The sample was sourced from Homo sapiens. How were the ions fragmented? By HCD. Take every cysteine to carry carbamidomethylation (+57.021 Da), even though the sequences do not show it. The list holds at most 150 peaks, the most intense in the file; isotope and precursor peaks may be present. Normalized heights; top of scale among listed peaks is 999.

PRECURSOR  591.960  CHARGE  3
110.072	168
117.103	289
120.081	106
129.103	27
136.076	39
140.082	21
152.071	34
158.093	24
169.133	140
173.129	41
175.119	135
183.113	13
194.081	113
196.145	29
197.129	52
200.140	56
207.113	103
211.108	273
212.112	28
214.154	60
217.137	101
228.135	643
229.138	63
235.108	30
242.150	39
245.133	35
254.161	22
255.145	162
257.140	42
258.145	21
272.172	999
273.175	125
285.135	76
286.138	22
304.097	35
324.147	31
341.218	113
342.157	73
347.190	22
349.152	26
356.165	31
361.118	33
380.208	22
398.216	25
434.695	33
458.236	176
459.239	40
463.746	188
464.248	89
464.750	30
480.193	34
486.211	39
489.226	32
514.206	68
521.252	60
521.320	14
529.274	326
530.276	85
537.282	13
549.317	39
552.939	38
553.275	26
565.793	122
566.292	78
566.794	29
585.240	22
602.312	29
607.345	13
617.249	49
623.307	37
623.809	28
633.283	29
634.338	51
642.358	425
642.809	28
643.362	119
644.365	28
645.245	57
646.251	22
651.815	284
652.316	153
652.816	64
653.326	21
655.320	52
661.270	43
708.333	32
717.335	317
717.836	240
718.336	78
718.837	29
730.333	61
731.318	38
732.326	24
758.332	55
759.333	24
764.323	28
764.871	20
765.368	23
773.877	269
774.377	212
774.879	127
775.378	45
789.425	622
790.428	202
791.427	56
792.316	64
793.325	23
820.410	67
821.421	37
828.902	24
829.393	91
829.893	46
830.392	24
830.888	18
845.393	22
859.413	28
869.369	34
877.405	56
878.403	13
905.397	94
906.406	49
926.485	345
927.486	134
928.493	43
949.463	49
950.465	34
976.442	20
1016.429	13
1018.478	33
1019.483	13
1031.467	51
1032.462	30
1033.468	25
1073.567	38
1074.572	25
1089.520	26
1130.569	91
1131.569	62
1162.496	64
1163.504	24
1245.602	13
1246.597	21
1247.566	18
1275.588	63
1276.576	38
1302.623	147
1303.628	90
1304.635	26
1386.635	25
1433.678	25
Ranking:
1) VQLMGN[+0.9840]GFHFLAGEPR (confidence 0.90)
PTMs: deamidation on N6; Theoretical neutral mass: 1772.8668 Da; Protein match: Complement component C6 (C6, P13671); Species: Homo sapiens
Fragment annotation: 110.072 (imm. H), 120.081 (imm. F), 158.093 (y1-17), 175.119 (y1), 200.140 (a2), 211.108 (b2-17), 212.112 (b2-17 isotope), 214.154 (int(QL-28)), 217.137 (int(LM-28)), 228.135 (b2), 229.138 (b2 isotope), 242.150 (int(QL)), 245.133 (int(LM)), 254.161 (y2-18), 255.145 (y2-17), 257.140 (int(FH-28)), 272.172 (y2), 273.175 (y2 isotope), 285.135 (int(FH)), 286.138 (int(FH) isotope), 304.097 (int(MGN[+0.9840])), 341.218 (b3), 342.157 (int(GFH)), 361.118 (int(MGN[+0.9840]G)), 398.216 (int(HFL)), 458.236 (y4), 459.239 (y4 isotope), 463.746 (y8^2+), 464.248 (y8^2+ isotope), 464.750 (y8^2+ 2nd isotope), 489.226 (int(GFHF)), 537.282 (y9^2+), 565.793 (y10^2+), 566.292 (y10^2+ isotope), 566.794 (y10^2+ 2nd isotope), 623.307 (b11^2+), 623.809 (b11^2+ isotope), 642.358 (y6), 642.809 (y12-18^2+), 643.362 (y6 isotope), 644.365 (y6 2nd isotope), 651.815 (y12^2+), 652.316 (y12^2+ isotope), 652.816 (y12^2+ 2nd isotope), 708.333 (y13-18^2+), 717.335 (y13^2+), 717.836 (y13^2+ isotope), 718.336 (y13^2+ 2nd isotope), 718.837 (y13^2+ 3rd isotope), 764.871 (y14-18^2+), 765.368 (y14-17^2+), 773.877 (y14^2+), 774.377 (y14^2+ isotope), 774.879 (y14^2+ 2nd isotope), 775.378 (y14^2+ 3rd isotope), 789.425 (y7), 790.428 (y7 isotope), 791.427 (y7 2nd isotope), 828.902 (y15-18^2+), 829.393 (y15-17^2+), 829.893 (y15-17^2+ isotope), 830.392 (y15-17^2+ 2nd isotope), 830.888 (y15-17^2+ 3rd isotope), 926.485 (y8), 927.486 (y8 isotope), 928.493 (y8 2nd isotope), 1130.569 (y10), 1131.569 (y10 isotope), 1245.602 (b11), 1302.623 (y12), 1303.628 (y12 isotope), 1304.635 (y12 2nd isotope)